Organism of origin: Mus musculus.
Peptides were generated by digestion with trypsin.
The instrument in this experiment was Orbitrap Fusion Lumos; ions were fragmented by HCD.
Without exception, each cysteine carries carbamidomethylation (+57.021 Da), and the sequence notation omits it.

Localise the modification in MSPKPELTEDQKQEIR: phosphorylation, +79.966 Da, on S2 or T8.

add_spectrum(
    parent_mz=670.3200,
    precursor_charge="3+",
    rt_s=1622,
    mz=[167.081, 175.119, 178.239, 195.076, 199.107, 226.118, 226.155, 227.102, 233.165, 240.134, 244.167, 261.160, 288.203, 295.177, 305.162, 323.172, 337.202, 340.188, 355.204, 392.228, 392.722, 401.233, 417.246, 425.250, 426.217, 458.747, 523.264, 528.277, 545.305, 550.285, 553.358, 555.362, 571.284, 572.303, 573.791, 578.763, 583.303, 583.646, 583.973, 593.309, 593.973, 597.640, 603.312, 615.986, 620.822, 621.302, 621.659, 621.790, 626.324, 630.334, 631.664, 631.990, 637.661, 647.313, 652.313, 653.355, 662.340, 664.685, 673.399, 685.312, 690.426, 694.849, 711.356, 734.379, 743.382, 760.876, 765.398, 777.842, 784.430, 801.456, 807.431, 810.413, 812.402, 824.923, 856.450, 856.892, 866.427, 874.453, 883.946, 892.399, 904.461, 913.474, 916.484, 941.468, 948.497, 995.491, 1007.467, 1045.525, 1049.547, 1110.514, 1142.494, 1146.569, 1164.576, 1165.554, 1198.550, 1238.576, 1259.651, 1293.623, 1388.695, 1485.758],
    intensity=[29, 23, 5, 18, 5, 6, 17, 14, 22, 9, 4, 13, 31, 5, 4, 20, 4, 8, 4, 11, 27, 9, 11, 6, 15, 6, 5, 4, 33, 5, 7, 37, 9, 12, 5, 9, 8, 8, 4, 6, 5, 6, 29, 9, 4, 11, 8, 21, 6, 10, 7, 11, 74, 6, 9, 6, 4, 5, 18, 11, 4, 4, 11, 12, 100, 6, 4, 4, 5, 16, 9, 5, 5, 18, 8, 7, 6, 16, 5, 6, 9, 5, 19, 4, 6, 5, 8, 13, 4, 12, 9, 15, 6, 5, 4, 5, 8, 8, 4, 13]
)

Looking at y12++ at 743.382, y9 at 1146.569 and y12 at 1485.758, the match is with S2, not with T8. S2 bears the modification, and the peptide is MS(ph)PKPELTEDQKQEIR.

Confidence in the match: 99%
Fragment assignments:
| m/z | ion |
|---|---|
| 175.12 | y1 |
| 199.11 | internal-PE-CO |
| 226.16 | internal-PK |
| 227.10 | internal-PE |
| 288.20 | y2 |
| 337.20 | y5++ |
| 340.19 | internal-PEL |
| 392.23 | y6-H2O++ |
| 392.72 | y6-NH3++ |
| 401.23 | y6++ |
| 417.25 | y3 |
| 426.22 | b4-H3PO4 |
| 458.75 | y7++ |
| 523.26 | y8++ |
| 528.28 | y4-NH3 |
| 545.31 | y4 |
| 573.79 | y9++ |
| 630.33 | y10++ |
| 637.66 | p-H3PO4+++ |
| 652.31 | b6-H3PO4 |
| 673.40 | y5 |
| 694.85 | y11++ |
| 734.38 | y12-H2O++ |
| 743.38 | y12++ |
| 765.40 | b7-H3PO4 |
| 784.43 | y6-NH3 |
| 801.46 | y6 |
| 807.43 | y13++ |
| 916.48 | y7 |
| 995.49 | b9-H3PO4 |
| 1045.53 | y8 |
| 1110.51 | b10-H3PO4 |
| 1146.57 | y9 |
| 1238.58 | b11-H3PO4 |
| 1259.65 | y10 |
| 1388.70 | y11 |
| 1485.76 | y12 |